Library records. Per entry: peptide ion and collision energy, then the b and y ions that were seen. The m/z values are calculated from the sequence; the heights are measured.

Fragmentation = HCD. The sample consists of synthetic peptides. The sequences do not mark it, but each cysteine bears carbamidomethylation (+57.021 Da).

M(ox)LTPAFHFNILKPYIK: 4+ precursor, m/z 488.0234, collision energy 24
147.113(10) y1+ | 260.197(4) y2+ | 260.660(9) y4++ | 261.127(23) b2+ |
324.708(3) y5++ | 362.174(8) b3+ | 424.920(9) y10+++ | 473.943(10) y11+++ |
494.813(3) y8++ | 497.622(8) y12+++ | 520.313(25) y4+ | 529.973(100) y13+++ |
538.255(6) b9++ | 563.656(95) y14+++ | 568.347(14) y9++ | 594.797(8) b10++ |
601.660(7) b15+++ | 636.877(13) y10++ | 648.408(7) y5+ | 651.339(3) b11++ |
710.411(12) y11++ | 715.387(57) b12++ | 745.930(7) y12++ | 761.492(4) y6+ |
794.456(15) y13++

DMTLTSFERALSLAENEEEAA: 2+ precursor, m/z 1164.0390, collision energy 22
161.092(3) y2+ | 290.135(11) y3+ | 348.122(9) b3+ | 419.177(14) y4+ |
461.206(5) b4+ | 548.220(9) y5+ | 562.254(10) b5+ | 662.263(26) y6+ |
791.305(46) y7+ | 862.342(81) y8+ | 890.433(3) b16++ | 933.939(3) y17++ |
954.954(24) b17++ | 975.427(27) y9+ | 990.481(6) y18++ | 1019.475(21) b18++ |
1041.005(4) y19++ | 1062.459(58) y10+ | 1081.498(14) b9+ | 1083.997(46) b19++ |
1119.515(44) b20++ | 1152.535(19) b10+ | 1175.543(5) y11+ | 1265.620(100) b11+ |
1352.651(28) b12+ | 1402.681(4) y13+ | 1465.736(54) b13+ | 1536.773(21) b14+ |
1665.815(4) b15+

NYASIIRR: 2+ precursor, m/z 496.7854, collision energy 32
175.119(100) y1+ | 278.114(75) b2+ | 279.198(4) y4++ | 322.714(8) y5++ |
331.220(7) y2+ | 349.151(37) b3+ | 358.232(26) y6++ | 409.730(1) b7++ |
436.183(9) b4+ | 439.764(50) y7++ | 444.304(15) y3+ | 549.267(2) b5+ |
557.388(12) y4+ | 644.420(45) y5+ | 662.351(2) b6+ | 715.457(59) y6+ |
818.452(33) b7+ | 878.521(3) y7+